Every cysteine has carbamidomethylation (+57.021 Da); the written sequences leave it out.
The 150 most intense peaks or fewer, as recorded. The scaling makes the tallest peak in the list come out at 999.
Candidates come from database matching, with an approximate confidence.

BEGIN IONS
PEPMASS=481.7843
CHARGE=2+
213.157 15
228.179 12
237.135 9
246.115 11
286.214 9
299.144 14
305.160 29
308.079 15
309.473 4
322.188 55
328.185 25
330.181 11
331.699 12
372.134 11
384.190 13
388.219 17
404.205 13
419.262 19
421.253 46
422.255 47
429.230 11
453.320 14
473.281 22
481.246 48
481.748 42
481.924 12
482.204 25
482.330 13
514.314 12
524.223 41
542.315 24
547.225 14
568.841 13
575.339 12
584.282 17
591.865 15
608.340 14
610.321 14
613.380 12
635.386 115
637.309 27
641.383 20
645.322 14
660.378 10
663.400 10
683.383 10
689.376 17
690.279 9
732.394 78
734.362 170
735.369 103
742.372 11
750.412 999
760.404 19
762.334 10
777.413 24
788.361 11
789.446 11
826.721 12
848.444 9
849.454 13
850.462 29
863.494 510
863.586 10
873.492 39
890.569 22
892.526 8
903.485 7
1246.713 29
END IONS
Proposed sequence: VLDK[hydroxyisobutyryl]VFR
How sure: very likely
Calculated mass: 961.5597 Da | Precursor error: -5.8 ppm | Bond coverage: 5 of 6 | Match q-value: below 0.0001 | Neutral mass: 961.554 Da | Order not shown by the fragments: F6-R7
Peaks accounted for: 213.157 is b2 | 305.160 is y2-17 | 322.188 is y2 | 328.185 is b3 | 421.253 is y3 | 429.230 is int. DK[hydroxyisobutyryl]V | 542.315 is b4 | 635.386 is y4 | 641.383 is b5 | 732.394 is y5-18 | 750.412 is y5 | 863.494 is y6

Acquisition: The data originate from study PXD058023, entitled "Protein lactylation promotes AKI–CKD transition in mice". Sample: Mus musculus. Sample details: material: kidney. The peptides result from digestion with trypsin. What were the spectra measured on? timsTOF Pro. These are deconvoluted peaks, so an ion of higher charge, the precursor included, can appear at its 1+ m/z.